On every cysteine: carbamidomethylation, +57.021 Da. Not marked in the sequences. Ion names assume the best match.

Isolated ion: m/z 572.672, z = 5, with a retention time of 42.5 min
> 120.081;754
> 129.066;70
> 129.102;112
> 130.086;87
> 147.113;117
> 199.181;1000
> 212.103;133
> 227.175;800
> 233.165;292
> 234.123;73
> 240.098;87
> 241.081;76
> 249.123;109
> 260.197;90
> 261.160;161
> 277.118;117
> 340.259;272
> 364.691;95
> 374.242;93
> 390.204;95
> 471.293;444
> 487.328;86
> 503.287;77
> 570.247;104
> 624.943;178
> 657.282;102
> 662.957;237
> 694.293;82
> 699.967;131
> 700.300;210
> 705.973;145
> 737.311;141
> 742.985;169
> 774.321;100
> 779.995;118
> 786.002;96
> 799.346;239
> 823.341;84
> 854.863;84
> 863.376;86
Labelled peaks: 147.113: y1 +K | 260.197: y2 +L | 374.242: y3 +N | 471.293: y4 +P | 364.691: y6++ +PC | 799.346: y14++ | 863.376: y15++ +Q | 624.943: y16+++ +F | 662.957: y17+++ +N | 705.973: y18+++ +E | 227.175: b2 +II | 340.259: b3 +I | 487.328: b4 +F | 129.102: y1-H2O | 130.086: y1-NH3 | 854.863: y15-NH3++ | 199.181: a2 | 212.103: int PN | 233.165: int IF-CO | 249.123: int FE-CO | 261.160: int IF | 277.118: int FE | 390.204: int IFE | 503.287: int IIFE | 120.081: imm. F
Best candidate: IIIFEQENFQGHSHELNGPCPNLK, carrying a potassium ion in place of a proton (+37.956 Da) at an undetermined site, probability 0.90
From protein: Beta-crystallin B2 (CRYBB2, P02522)

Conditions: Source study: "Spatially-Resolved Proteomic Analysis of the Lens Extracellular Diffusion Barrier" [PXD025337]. Organism: Bos taurus. Sample details: material: lens cortex (laser capture microdissected). Cleavage enzyme: trypsin. Recorded with HCD fragmentation (instrument: Q Exactive Plus).